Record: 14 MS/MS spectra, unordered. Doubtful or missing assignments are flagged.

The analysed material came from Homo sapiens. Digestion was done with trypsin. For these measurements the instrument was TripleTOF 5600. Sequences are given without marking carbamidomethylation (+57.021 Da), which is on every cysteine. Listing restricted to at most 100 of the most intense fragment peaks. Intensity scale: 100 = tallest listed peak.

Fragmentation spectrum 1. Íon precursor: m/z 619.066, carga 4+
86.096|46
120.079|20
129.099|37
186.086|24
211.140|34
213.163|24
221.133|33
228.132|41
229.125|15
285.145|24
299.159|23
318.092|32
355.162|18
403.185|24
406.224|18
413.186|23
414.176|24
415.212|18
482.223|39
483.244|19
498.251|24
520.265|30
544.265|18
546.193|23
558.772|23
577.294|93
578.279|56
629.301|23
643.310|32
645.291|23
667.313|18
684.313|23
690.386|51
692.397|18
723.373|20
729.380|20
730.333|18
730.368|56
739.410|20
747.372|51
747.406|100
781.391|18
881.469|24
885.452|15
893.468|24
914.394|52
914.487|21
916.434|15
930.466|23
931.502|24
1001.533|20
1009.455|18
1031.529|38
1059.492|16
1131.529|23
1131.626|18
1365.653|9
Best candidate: LVSDDLDSSLANLVGNLGIGNGTTK - 90%
Modified residues: none
Formula: C104H177N29O40
Monoisotopic mass: 2472.2708 Da
Organism: Homo sapiens
Marked peaks:
86.10: imm L/I
213.16: b2
228.13: int GIG
318.09: int SDD
406.22: y4
415.21: b4
520.27: y5
577.29: y6
690.39: y7
729.38: y8-H2O
730.37: y8-NH3
747.41: y8
914.39: b9-H2O
1031.53: y11

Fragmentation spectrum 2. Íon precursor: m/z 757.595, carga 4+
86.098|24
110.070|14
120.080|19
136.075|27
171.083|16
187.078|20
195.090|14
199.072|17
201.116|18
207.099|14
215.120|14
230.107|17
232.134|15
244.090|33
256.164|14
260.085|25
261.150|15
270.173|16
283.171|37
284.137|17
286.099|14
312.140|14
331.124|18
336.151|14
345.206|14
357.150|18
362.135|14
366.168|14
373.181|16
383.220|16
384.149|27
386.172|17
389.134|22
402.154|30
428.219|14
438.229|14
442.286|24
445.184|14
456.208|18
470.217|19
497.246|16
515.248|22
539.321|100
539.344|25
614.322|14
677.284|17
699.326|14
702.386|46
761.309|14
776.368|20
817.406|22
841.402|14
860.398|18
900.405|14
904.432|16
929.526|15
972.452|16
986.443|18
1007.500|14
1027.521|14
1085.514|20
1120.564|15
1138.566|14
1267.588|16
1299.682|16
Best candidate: SGDAAIVDM[Oxidation]VPGKPM[Oxidation]CVESFSDYPPLGR - 85%
Modified residues: oxidation on M9 and oxidation on M15
Formula: C130H203N33O44S3
Monoisotopic mass: 3026.3824 Da
Marked peaks:
86.10: imm L/I
120.08: imm F
136.08: imm Y
244.09: int GDA
256.16: int AAI
260.09: b3
270.17: y5 2+
331.12: b4
362.14: int VDM[Oxidation]
384.15: b5-H2O
402.15: b5
515.25: b6
539.32: y5
614.32: b7
702.39: y6
817.41: y7
904.43: y8
1120.56: y10-H2O
1138.57: y10
1267.59: y11

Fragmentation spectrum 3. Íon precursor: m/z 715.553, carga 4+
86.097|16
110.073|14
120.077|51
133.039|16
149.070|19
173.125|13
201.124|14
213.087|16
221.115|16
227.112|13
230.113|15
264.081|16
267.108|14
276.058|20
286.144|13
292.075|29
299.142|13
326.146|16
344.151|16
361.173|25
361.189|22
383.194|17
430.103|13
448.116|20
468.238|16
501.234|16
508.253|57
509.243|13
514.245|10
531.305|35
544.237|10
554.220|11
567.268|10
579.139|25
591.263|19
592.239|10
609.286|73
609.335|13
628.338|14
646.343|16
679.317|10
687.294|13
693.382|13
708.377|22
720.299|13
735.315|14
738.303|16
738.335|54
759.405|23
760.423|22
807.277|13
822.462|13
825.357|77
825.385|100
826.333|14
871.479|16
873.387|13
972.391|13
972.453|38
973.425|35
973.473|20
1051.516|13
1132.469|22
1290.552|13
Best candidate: MCDGDVGASLEHLLTQCFSETFGER - 90%
Modified residues: only the fixed ones
Formula: C119H183N33O43S3
Monoisotopic mass: 2858.2310 Da
Organism: Homo sapiens
Marked peaks:
86.10: imm L/I
110.07: imm H
264.08: a2
292.08: b2
344.15: y3-NH3
361.19: y3
448.12: int CDGD
508.25: y4
738.34: y6
825.39: y7
972.45: y8
1132.47: y9

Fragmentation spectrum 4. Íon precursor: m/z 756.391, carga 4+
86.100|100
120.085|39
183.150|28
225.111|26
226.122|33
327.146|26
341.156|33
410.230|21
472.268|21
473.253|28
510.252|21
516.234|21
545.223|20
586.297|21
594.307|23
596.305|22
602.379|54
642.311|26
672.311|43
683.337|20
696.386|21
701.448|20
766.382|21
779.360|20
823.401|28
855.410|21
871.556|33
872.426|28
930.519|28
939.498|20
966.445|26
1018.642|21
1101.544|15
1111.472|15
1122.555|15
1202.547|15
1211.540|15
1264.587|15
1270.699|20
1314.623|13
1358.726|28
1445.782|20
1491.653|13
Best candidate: ASGSLQQLSLDSATFASPQDFGLVLQTLK - 60%
Marked peaks:
472.27: y4-NH3
602.38: y5
672.31: b7
701.45: y6
855.41: b9-NH3
871.56: y8
872.43: b9
1445.78: y13

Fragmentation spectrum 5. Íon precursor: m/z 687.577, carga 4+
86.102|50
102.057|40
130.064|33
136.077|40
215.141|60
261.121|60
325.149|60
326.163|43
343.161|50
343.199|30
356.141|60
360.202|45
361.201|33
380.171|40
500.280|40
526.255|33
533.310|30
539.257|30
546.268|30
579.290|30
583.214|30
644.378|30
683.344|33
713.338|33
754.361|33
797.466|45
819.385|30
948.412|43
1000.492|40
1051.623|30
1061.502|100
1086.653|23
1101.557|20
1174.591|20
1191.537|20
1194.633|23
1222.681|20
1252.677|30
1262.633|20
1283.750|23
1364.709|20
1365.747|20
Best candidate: [Acetyl]-AQTLQMEIPNFGNSILECLNEQR - 90%
Modified residues: acetylation on the N-terminus
Formula: C116H187N33O40S2
Monoisotopic mass: 2746.3055 Da
Organism: Homo sapiens
Marked peaks:
325.15: b3-H2O
343.16: b3
343.20: int QTL
546.27: y4
579.29: y9-NH3 2+
819.39: y6
948.41: y7
1061.50: y8
1174.59: y9

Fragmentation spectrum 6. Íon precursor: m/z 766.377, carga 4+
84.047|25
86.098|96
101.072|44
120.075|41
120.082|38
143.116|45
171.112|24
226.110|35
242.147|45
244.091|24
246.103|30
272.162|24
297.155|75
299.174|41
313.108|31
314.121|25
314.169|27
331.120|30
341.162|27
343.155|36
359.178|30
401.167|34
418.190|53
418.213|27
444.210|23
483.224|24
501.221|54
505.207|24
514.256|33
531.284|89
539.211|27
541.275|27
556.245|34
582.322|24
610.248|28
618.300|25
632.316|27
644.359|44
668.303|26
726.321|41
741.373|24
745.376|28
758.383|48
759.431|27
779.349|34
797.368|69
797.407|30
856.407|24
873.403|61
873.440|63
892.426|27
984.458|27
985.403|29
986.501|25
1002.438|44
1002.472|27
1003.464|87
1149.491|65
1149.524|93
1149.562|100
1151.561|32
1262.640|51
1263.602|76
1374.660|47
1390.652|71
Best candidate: GIQSDPQALGSFSGTLLQIFEDNLLNER - 90%
Modified residues: none
Formula: C134H212N36O46
Monoisotopic mass: 3061.5356 Da
Organism: Homo sapiens
Marked peaks:
86.10: imm L/I
101.07: imm Q
120.08: imm F
143.12: a2
171.11: b2
272.16: int GTL
297.16: int PQA
299.17: b3
418.21: y3
444.21: int IQSD
483.22: b5-H2O
501.22: b5
514.26: y4-NH3
531.28: y4
797.37: b8
856.41: y7-NH3
873.44: y7
984.46: y8-H2O
1002.47: y8
1149.56: y9
1262.64: y10

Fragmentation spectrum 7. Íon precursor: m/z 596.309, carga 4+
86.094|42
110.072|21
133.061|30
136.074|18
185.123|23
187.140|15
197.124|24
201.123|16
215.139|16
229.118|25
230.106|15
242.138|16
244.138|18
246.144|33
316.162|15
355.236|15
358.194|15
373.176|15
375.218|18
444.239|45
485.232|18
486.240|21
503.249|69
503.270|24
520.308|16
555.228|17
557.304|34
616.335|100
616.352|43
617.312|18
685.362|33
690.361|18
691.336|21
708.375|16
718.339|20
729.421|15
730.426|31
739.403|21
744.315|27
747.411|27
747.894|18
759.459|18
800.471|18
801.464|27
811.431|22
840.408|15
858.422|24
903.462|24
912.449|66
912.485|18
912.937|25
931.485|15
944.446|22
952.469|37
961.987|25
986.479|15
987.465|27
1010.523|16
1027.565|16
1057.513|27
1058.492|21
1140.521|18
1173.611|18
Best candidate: KLSDLQTQLSHEIQSDVLTIN - 90%
Modified residues: none
Formula: C102H172N28O37
Monoisotopic mass: 2381.2438 Da
Organism: Homo sapiens
Marked peaks:
86.09: imm L/I
110.07: imm H
133.06: y1
229.12: y2-NH3
246.14: y2
444.24: b4
747.41: b13 2+
811.43: b14 2+
903.46: b16-H2O 2+
912.45: b16 2+
961.99: b17 2+
1027.57: b9

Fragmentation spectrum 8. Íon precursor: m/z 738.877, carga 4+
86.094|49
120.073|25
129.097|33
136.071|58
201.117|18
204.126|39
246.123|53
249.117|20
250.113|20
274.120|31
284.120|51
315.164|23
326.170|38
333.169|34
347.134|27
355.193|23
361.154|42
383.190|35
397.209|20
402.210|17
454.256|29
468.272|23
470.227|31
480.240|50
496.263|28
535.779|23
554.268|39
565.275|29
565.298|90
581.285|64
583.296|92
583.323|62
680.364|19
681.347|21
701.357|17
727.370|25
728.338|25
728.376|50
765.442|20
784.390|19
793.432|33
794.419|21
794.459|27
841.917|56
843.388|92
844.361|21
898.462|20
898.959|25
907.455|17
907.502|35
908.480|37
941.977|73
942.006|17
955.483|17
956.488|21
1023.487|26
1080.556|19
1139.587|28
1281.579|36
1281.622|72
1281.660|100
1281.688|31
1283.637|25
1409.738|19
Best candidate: LPADVSPINYSLCLKPDLLDFTFEGK - 99%
Modified residues: only the fixed ones
Formula: C136H210N30O41S
Monoisotopic mass: 2951.4990 Da
Organism: Homo sapiens
Marked peaks:
86.09: imm L/I
315.16: y3-H2O
326.17: int PDL
361.15: int SLC
383.19: int PADV
397.21: b4
470.23: y8-NH3 2+
480.24: y4
565.30: b6-H2O
581.29: y5
680.36: b7
728.38: y6
793.43: b8
841.92: y14 2+
843.39: y7
898.46: y15 2+
898.96: y15 2+ isotope
907.50: b9
941.98: y16 2+
956.49: y8
1080.56: y18 2+
1139.59: b11-H2O
1281.62: y11
1409.74: y12

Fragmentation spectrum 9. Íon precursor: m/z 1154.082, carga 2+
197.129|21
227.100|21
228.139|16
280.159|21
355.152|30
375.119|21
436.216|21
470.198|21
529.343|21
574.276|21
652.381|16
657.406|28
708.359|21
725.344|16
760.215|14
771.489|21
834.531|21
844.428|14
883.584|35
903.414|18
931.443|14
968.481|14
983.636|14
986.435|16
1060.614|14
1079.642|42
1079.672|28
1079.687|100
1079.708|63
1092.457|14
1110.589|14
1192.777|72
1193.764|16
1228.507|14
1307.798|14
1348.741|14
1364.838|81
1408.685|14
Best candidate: DNLGSDDPEGDIPVLLQAVLAR - 90%
Modified residues: none
Formula: C99H163N27O36
Monoisotopic mass: 2306.1754 Da
Organism: Homo sapiens
Marked peaks:
529.34: y5
657.41: y6
883.58: y8
1079.69: y10
1192.78: y11
1228.51: b12
1307.80: y12
1364.84: y13

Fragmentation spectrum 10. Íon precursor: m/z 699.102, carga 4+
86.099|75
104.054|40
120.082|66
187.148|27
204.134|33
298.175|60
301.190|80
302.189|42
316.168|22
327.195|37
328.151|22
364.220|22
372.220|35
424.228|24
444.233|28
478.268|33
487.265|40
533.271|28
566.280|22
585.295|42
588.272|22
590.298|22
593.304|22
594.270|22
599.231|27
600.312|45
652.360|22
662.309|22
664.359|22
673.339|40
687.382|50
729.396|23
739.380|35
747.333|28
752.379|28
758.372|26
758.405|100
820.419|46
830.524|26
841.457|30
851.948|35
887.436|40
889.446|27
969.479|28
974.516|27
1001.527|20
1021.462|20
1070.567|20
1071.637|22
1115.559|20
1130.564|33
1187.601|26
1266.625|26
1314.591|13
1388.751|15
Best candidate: VPTPLPSIHSASPTLGFAMMASLDAPGK - 90%
Modified residues: none
Formula: C125H201N31O37S2
Monoisotopic mass: 2792.4241 Da
Organism: Homo sapiens
Marked peaks:
86.10: imm L/I
104.05: imm M
120.08: imm F
204.13: y2
298.18: b3
301.19: y3
372.22: y4
593.30: int PSIHSA
758.41: y8
851.95: b17 2+
889.45: y9

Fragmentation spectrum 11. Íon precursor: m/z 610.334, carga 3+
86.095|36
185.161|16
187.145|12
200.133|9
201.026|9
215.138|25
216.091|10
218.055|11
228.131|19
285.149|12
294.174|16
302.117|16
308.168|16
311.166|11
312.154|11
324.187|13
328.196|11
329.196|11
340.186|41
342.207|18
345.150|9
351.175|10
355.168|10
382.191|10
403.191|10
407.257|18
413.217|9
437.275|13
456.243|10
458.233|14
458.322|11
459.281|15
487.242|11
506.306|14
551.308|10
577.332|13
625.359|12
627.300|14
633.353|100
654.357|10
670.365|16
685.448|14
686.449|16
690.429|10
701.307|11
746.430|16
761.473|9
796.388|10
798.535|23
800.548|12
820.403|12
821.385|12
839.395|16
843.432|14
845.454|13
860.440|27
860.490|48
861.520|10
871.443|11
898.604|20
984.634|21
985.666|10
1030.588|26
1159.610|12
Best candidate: ELVLNTEGINLPELFK - 90%
Modified residues: none
Formula: C84H137N19O26
Monoisotopic mass: 1827.9982 Da
Organism: Homo sapiens
Marked peaks:
86.10: imm L/I
215.14: a2
294.17: y2
324.19: b3-H2O
342.21: b3
407.26: y3
437.28: b4-H2O
551.31: b5-H2O
633.35: y5
670.37: b6
746.43: y6
839.40: b8-NH3
860.49: y7
1030.59: y9
1159.61: y10

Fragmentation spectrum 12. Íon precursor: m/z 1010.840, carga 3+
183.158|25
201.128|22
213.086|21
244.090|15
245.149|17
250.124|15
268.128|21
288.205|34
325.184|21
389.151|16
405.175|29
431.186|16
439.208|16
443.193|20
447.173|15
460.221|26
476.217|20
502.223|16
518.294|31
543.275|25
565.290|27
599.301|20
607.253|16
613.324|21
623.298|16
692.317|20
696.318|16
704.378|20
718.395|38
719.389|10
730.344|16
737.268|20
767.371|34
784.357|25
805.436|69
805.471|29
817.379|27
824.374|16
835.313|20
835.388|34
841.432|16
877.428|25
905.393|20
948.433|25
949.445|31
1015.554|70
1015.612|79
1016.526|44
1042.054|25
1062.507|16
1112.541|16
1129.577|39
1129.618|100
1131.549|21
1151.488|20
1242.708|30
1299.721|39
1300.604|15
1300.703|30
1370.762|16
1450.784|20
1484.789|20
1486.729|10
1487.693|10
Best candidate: AFADAMEVIPSTLAENAGLNPISTVTELR - 90%
Modified residues: none
Formula: C132H216N34O45S
Monoisotopic mass: 3029.5380 Da
Organism: Homo sapiens
Marked peaks:
288.21: y2
325.18: int LNP
389.15: int ADAM
405.18: b4
476.22: b5
518.29: y4
599.30: int PSTLAE
607.25: b6
805.44: y7
948.43: b9
1042.05: y20 2+
1129.62: y10
1242.71: y11
1299.72: y12
1370.76: y13
1484.79: y14

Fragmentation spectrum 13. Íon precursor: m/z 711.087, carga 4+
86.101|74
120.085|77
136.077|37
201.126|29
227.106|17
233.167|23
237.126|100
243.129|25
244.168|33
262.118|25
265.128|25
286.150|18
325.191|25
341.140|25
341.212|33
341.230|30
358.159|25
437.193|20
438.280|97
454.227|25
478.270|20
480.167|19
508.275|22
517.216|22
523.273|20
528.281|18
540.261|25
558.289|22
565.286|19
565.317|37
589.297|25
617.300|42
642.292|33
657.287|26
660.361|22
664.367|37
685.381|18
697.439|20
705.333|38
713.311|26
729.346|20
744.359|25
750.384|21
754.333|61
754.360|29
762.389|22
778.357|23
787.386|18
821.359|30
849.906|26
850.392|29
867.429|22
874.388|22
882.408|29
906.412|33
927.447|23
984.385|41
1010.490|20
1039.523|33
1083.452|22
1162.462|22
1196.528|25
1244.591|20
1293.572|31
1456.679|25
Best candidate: HGGLSLVQTTDYIYPIVDDPYMMGR - 90%
Modified residues: none
Formula: C127H193N31O39S2
Monoisotopic mass: 2840.3513 Da
Organism: Homo sapiens
Marked peaks:
136.08: imm Y
565.32: b6
657.29: y5
664.37: b7
754.33: y6
984.39: y8
1083.45: y9
1196.53: y10
1293.57: y11
1456.68: y12

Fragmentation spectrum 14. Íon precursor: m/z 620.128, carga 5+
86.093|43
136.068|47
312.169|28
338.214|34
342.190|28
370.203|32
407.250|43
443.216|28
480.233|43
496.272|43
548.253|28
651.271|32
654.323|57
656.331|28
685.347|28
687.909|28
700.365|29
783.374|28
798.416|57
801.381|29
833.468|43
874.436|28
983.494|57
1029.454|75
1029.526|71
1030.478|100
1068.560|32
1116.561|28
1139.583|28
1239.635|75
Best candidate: YAHLVDVGQVGVNVPIPVPLPMFSFTGSR - 60%
Marked peaks:
654.32: y6
783.37: y7-H2O
798.42: b7
801.38: y7
983.49: b9
1139.58: b11
1239.64: y11